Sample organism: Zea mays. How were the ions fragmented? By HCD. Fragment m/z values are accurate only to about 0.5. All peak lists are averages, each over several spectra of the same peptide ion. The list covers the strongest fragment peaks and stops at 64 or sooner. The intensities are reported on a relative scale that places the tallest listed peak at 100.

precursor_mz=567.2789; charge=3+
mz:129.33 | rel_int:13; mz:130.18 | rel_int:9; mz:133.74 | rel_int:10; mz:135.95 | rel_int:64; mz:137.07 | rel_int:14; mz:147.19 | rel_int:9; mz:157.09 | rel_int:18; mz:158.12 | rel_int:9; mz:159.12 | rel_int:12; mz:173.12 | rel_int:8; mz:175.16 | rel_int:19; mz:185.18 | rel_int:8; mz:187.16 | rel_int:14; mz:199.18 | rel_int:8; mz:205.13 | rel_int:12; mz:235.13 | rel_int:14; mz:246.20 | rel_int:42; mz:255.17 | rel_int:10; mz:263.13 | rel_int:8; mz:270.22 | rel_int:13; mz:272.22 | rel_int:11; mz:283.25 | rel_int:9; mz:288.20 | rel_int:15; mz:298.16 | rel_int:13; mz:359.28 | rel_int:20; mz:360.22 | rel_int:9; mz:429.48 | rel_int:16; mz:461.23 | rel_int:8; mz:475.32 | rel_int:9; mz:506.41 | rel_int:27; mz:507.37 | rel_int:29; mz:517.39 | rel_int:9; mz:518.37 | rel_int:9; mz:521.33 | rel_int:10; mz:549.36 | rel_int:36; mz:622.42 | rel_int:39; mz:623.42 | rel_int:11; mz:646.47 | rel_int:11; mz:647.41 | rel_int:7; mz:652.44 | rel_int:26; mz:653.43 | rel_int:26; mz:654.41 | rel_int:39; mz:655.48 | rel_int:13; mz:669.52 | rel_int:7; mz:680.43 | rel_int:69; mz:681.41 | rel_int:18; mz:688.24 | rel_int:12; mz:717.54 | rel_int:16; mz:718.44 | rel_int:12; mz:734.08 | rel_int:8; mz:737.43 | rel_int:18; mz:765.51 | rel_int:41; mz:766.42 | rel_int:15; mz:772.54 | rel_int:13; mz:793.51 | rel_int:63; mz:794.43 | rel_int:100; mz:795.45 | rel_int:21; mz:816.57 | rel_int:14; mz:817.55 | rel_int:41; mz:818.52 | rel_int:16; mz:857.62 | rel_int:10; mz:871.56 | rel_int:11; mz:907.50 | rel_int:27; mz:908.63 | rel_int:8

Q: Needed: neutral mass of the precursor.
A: Evaluating 3 × (m/z − 1.00728) gives 1698.815 Da.

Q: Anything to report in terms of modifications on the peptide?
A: None to report.

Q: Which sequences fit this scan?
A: RGTSFMLLGDFNDAR - secure

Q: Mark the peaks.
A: 175.16 [y1], 246.20 [y2], 475.32 [y4], 622.42 [y5], 737.43 [y6], 794.43 [y7], 907.50 [y8], 772.54 [y14 2+], 549.36 [b5], 680.43 [b6], 793.51 [b7], 521.33 [a5], 652.44 [a6], 623.42 [y5 isotope], 681.41 [b6 isotope], 795.45 [y7 isotope], 908.63 [y8 isotope]

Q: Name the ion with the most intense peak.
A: For m/z 794.43, the assignment is y7: the last 7 residues (GDFNDAR), charge 1+.